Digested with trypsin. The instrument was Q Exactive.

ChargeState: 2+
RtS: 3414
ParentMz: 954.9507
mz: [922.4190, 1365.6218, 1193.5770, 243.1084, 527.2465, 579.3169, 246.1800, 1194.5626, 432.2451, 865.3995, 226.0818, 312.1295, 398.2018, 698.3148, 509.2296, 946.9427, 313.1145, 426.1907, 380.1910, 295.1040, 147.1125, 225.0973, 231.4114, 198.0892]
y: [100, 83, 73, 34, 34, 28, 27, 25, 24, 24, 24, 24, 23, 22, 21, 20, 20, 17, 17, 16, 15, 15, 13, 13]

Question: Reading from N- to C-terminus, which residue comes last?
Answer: Lysine, K.

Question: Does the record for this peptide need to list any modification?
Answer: No reportable modification.

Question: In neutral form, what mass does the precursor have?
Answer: Computed: 1907.887 Da. Method: (m/z − 1.00728) × 2.

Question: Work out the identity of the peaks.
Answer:
* 922.42 = y9
* 1365.62 = y14
* 1193.58 = y12
* 243.11 = b2
* 527.25 = b5-NH3
* 579.32 = y5
* 246.18 = y2
* 432.25 = y4
* 865.40 = y8
* 226.08 = b2-NH3
* 312.13 = b3-H2O
* 698.31 = b7-H2O
* 313.11 = b3-NH3
* 426.19 = b4-NH3
* 147.11 = y1
* 225.10 = b2-H2O

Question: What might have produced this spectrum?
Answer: QNSLTGDGTLGGNDFGEVK (very strong)

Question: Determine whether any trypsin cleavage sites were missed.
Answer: No, none.

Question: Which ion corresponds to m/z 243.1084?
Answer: The peak at m/z 243.1084 is the ion b2, which here means the first 2 residues (QN), charge 1+.

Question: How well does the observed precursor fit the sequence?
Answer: The theoretical m/z is 954.9503, which gives an error of +0.4 ppm.

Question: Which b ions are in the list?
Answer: b2.